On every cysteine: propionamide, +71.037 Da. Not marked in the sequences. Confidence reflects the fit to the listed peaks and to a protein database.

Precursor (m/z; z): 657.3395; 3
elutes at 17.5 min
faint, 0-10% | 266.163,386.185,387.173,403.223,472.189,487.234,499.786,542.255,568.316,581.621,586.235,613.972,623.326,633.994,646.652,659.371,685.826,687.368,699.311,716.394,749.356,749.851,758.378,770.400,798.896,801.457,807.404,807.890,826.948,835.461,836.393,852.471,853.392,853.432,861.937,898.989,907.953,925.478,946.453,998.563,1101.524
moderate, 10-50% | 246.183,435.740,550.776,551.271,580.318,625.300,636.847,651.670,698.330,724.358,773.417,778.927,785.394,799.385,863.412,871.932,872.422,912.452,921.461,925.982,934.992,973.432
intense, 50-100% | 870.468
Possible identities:
1. CGS(-h2o)LGNIHHKPGGGQVEVK: very likely, 85%
2. none of these: long shot, 15%
Modified residues: dehydration on S3; Precursor error: +0.7 ppm; Bond coverage: 12 of 18; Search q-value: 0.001; Order not shown by the fragments: C1-G2, G5-I7, G14-E17
Marked peaks:
mz,ion
246.183,y2+
659.371,y6+
716.394,y7+
773.417,y8+
870.468,y9+
435.740,y9++
998.563,y10+
499.786,y10++
568.316,y11++
636.847,y12++
778.927,y15++
835.461,y16++
580.318,y17+++
698.330,b7+
550.776,b10++
912.452,b18++
770.400,y15-NH3++
826.948,y16-NH3++
651.670,precursor-NH3+++
266.163,int HK
403.223,int HHK

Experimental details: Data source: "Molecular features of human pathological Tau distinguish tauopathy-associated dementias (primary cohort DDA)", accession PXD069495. The sample under study is from Homo sapiens. Proteins were subjected to digestion with trypsin. The peptides were measured on timsTOF Pro.